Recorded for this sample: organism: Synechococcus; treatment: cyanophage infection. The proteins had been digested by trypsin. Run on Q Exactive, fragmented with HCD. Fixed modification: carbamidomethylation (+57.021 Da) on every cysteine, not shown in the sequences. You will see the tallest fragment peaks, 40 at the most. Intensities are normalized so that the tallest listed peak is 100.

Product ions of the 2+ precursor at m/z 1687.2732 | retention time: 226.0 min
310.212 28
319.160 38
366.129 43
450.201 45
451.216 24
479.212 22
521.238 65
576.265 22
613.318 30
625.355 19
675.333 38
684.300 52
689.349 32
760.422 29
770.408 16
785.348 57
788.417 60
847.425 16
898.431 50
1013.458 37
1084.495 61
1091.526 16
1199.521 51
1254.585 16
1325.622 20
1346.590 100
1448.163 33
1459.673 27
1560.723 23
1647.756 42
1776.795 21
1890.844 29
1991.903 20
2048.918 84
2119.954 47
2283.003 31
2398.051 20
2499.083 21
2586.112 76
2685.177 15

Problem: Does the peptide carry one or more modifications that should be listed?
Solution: None to report.

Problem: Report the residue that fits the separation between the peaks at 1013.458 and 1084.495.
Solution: The peaks are 71.037 apart, matching alanine (A) with residue mass 71.037.

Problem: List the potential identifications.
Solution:
* YSDLPLVSTDYAGTNESTIFDADLTYAMGDK | 99%

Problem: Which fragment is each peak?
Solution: y(3) at 319.160 | y(4) at 450.201 | y(5) at 521.238 | y(6) at 684.300 | y(7) at 785.348 | y(8) at 898.431 | y(9) at 1013.458 | y(10) at 1084.495 | y(11) at 1199.521 | y(12) at 1346.590 | y(13) at 1459.673 | y(14) at 1560.723 | y(15) at 1647.756 | y(16) at 1776.795 | y(17) at 1890.844 | y(19) at 2048.918 | y(20) at 2119.954 | y(21) at 2283.003 | y(22) at 2398.051 | y(23) at 2499.083 | y(24) at 2586.112 | y(25) at 2685.177 | y(27)++ at 1448.163 | b(3) at 366.129 | b(4) at 479.212 | b(5) at 576.265 | b(6) at 689.349 | b(7) at 788.417 | b(10) at 1091.526 | b(11) at 1254.585 | b(12) at 1325.622 | b(7)-H2O at 770.408 | a(4) at 451.216 | a(7) at 760.422 | int. PLV at 310.212 | int. PLVSTD at 613.318